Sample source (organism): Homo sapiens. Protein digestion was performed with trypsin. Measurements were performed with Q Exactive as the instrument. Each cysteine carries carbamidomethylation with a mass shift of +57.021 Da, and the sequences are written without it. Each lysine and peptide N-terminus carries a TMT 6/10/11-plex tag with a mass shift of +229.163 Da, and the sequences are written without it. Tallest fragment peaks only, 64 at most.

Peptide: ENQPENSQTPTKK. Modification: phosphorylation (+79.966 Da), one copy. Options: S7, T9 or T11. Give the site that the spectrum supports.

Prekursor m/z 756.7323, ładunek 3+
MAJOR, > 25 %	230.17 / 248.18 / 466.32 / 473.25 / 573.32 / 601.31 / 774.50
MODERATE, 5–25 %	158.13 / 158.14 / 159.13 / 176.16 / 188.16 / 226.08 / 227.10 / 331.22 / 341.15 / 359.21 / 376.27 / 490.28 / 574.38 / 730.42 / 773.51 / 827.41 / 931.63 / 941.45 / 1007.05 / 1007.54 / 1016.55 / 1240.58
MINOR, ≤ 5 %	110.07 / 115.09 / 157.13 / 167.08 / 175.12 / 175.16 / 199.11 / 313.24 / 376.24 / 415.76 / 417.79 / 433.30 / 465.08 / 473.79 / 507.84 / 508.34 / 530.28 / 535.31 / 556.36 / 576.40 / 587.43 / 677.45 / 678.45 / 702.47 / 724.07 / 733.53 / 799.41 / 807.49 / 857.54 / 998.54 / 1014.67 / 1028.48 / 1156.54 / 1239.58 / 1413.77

Take b7 at 1028.48 and b8 at 1156.54: this evidence fits T9 and not S7. Localization to T9 is in line with y3^2 at 417.79, y4^2 at 466.32 and y4 at 931.63; localization to T11 is not. The modified site is T9, giving ENQPENSQT(+79.97)PTKK.

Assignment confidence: high
Identified fragments: tag ion 230.17; a1 331.22; internal PEN 341.15; b1 359.21; y1 376.27; y3^2 417.79; y4^2 466.32; b2 473.25; y5-H3PO4^2 507.84; y5-H3PO4^2+i 508.34; internal PTK 556.36; a3 573.32; b3 601.31; precursor-H3PO4^3 724.07; y2 733.53; a5 799.41; b5 827.41; y4 931.63; b6 941.45; y5-H3PO4 1014.67; b7 1028.48; b8 1156.54; b9-H3PO4 1239.58; b9-H3PO4+i 1240.58